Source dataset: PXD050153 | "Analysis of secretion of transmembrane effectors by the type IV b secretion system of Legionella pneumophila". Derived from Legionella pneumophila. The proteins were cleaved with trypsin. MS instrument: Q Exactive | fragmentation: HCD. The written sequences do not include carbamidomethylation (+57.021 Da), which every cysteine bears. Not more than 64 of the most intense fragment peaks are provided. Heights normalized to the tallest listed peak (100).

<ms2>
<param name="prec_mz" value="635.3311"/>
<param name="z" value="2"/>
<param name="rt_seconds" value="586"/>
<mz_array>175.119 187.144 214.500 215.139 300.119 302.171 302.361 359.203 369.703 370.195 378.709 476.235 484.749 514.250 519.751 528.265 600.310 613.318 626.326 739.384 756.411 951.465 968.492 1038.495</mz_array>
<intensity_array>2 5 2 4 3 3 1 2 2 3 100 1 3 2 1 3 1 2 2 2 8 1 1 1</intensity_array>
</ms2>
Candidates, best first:
* TLSPDPGSRPSR, 0.90
Modifications: none; Monoisotopic mass: 1268.6473 Da; Precursor mass error: +0.3 ppm; Explained intensity: 96%; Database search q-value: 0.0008; Taxon: Legionella pneumophila
Annotation: 378.709 is y7²⁺ | 756.411 is y7 | 187.144 is a2 | 215.139 is b2 | 370.195 is y7-NH3²⁺ | 528.265 is y10²⁺ | 302.171 is b3 | 484.749 is y9²⁺ | 300.119 is int(SPD) | 739.384 is y7-NH3 | 359.203 is y3 | 514.250 is b5 | 175.119 is y1 | 369.703 is y7-H2O²⁺ | 626.326 is p-H2O²⁺ | 968.492 is y9 | 519.751 is y10-NH3²⁺ | 476.235 is y9-NH3²⁺ | 951.465 is y9-NH3 | 1038.495 is y10-NH3